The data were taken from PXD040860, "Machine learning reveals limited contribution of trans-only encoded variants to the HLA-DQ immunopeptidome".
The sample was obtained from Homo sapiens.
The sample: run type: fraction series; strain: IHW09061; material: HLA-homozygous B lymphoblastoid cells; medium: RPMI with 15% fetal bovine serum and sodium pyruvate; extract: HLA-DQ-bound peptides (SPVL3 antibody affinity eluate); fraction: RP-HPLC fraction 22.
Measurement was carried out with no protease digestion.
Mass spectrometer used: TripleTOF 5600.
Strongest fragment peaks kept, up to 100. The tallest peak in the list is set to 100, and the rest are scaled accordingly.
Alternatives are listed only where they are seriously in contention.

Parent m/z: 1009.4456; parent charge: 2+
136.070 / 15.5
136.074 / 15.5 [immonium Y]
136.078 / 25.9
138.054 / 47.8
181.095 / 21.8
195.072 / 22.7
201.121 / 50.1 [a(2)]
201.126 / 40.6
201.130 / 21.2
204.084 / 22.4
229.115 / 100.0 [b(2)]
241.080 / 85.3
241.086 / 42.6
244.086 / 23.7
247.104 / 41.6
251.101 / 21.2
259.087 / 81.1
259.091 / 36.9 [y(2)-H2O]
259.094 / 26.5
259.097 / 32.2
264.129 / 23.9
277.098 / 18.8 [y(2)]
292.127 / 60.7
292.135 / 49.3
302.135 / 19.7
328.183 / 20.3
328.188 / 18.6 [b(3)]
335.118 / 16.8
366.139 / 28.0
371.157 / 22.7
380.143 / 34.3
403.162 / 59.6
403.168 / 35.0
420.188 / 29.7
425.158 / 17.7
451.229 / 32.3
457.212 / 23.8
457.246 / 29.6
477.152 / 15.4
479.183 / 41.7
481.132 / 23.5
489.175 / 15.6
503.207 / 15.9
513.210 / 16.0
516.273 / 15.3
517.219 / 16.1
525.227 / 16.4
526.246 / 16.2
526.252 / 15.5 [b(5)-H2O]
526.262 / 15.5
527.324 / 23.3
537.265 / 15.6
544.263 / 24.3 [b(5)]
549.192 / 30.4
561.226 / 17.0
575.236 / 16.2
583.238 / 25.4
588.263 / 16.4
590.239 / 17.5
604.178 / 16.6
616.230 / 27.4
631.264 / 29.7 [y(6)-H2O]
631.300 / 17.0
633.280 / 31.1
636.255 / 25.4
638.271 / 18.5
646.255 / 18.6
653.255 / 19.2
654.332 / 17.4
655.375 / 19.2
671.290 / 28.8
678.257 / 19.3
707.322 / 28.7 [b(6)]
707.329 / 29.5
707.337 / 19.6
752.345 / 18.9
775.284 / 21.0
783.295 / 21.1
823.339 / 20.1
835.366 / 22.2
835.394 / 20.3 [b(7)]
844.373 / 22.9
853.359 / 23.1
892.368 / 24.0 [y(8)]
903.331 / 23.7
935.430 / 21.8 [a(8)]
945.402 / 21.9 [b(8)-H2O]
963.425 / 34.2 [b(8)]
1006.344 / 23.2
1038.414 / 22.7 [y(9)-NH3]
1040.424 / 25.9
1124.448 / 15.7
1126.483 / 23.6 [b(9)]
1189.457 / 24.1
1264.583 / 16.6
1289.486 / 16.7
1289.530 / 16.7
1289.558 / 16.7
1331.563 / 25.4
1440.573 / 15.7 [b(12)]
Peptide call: DLVSEYQQYQDATAEEE [confident]
Modified residues: none
Elemental formula: C85H124N20O37
Mass error: +16.4 ppm
Matched intensity: 20%
Bonds covered: 9 of 16
Stretches of unproven order: D1-L2, S4-E5, Q10-A12, T13-E15